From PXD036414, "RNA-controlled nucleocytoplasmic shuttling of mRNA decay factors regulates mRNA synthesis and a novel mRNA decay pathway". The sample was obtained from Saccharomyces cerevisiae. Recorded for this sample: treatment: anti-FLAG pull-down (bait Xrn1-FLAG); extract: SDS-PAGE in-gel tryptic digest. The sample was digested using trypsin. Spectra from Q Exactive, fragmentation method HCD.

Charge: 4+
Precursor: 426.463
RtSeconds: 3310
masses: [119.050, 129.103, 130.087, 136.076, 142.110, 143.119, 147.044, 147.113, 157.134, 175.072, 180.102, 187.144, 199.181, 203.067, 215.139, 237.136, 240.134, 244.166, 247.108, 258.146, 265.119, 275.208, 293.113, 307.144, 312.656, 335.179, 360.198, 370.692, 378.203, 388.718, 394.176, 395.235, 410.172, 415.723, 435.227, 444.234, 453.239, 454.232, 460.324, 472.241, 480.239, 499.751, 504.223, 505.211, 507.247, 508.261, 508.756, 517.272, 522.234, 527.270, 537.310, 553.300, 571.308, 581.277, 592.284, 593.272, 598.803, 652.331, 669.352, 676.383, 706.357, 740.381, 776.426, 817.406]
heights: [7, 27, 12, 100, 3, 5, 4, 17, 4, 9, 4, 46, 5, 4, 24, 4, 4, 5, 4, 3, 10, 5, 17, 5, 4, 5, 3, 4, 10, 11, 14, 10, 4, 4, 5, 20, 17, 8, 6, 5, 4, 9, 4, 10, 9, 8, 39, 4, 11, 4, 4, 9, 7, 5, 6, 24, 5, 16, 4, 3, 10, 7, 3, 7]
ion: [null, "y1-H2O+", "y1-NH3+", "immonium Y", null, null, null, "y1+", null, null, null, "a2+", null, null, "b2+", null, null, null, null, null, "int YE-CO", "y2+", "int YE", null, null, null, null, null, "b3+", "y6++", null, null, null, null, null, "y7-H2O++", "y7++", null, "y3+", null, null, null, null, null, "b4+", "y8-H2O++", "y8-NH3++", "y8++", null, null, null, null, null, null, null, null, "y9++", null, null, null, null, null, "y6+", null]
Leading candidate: TIYEYQESNDK[+57.0215]KK
Chance of being right: 0.70
Observed mass: 1701.823 Da